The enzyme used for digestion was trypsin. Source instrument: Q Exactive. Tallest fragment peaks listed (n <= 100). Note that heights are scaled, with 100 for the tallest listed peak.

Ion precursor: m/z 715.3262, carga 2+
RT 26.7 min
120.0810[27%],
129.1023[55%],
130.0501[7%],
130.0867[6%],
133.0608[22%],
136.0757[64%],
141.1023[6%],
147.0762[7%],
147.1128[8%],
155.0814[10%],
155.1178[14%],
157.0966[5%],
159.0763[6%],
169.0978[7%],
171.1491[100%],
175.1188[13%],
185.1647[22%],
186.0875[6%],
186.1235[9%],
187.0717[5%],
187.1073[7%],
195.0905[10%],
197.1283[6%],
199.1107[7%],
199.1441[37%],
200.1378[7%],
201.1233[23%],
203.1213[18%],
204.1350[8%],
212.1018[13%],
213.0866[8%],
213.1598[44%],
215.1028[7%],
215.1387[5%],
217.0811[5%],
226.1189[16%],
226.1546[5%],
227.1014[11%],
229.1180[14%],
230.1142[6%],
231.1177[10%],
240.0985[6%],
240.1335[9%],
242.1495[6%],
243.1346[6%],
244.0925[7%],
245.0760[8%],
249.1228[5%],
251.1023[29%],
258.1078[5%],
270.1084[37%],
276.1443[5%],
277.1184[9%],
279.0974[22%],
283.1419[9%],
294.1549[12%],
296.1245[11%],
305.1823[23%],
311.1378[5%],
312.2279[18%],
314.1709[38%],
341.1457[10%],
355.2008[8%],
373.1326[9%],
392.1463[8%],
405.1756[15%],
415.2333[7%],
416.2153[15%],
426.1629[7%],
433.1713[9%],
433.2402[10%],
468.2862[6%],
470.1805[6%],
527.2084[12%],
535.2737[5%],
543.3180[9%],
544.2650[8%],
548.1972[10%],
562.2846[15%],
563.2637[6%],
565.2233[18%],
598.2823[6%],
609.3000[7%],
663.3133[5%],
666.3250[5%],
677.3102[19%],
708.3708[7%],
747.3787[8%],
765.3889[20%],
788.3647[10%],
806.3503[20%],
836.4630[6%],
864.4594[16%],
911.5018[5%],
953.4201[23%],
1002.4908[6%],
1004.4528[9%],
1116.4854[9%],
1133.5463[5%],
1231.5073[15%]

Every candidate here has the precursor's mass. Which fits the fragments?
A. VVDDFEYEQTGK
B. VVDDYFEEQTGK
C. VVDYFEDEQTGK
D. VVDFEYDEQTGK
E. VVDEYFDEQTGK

The peptide is VVDYFEDEQTGK (C).

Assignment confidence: confident
Identified fragments: 171.1491 -> a2 | 136.0757 -> imm(Y) | 129.1023 -> y1-H2O | 314.1709 -> b3 | 199.1441 -> b2 | 120.0810 -> imm(F) | 953.4201 -> y8 | 305.1823 -> y3 | 806.3503 -> y7 | 677.3102 -> y6 | 416.2153 -> y4-NH3 | 562.2846 -> y5 | 1231.5073 -> y10 | 433.2402 -> y4 | 1116.4854 -> y9 | 373.1326 -> DEQ internal | 186.1235 -> y2-H2O | 392.1463 -> FED internal | 204.1350 -> y2 | 147.1128 -> y1 | 187.1073 -> y2-NH3 | 426.1629 -> DYF internal | 415.2333 -> y4-H2O | 130.0867 -> y1-NH3